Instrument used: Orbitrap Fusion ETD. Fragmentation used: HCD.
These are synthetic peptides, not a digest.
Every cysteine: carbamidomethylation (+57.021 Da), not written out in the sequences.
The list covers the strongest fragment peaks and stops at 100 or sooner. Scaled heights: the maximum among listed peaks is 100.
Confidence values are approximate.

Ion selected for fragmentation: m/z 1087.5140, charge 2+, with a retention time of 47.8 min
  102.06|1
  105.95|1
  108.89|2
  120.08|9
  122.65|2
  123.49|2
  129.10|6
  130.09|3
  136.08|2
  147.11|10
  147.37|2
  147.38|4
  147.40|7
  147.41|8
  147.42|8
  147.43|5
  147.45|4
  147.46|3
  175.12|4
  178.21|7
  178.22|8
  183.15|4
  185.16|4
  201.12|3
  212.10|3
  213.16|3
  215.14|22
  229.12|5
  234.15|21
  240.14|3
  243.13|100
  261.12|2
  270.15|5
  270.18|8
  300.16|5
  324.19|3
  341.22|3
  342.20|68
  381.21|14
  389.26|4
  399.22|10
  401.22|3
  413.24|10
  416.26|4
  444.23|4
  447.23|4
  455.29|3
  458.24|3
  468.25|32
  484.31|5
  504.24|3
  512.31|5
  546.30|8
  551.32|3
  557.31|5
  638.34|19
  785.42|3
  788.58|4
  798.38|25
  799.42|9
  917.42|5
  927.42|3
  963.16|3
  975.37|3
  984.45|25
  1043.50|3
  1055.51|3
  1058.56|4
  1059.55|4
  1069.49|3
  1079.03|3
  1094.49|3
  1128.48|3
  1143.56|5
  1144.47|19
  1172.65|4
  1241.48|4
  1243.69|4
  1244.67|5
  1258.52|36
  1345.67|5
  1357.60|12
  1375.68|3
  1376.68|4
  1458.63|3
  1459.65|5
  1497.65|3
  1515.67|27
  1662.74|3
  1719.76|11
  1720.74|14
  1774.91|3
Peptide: IEVLGFGTVNCGECGLSFSK
Chance of being right: 99%
Also possible: n/a
Formula: C94H148N24O31S2
Calculated mass: 2173.0184 Da
Error: -2.3 ppm
Bonds covered: 17 of 19
Residues the ladder does not order: I1-E2, G15-L16
Peak assignments: y1 (147.11), y2 (234.15), y3 (381.21), y4 (468.25), y6 (638.34), y7 (798.38), y8 (927.42), y9 (984.45), y10 (1144.47), y11 (1258.52), y12 (1357.60), y13 (1458.63), y14 (1515.67), y15 (1662.74), y16 (1719.76), b2 (243.13), b3 (342.20), b4 (455.29), b5 (512.31), y1-H2O (129.10), y1-NH3 (130.09), y11-NH3 (1241.48), y14-H2O (1497.65), b3-H2O (324.19), a2 (215.14), a5 (484.31), int. VL-CO (185.16), int. TV (201.12), int. VL (213.16), int. EV (229.12), int. VLG (270.18), int. EVLG (399.22), Imm-E (102.06), Imm-F (120.08), y13 iso1 (1459.65), y16 iso1 (1720.74)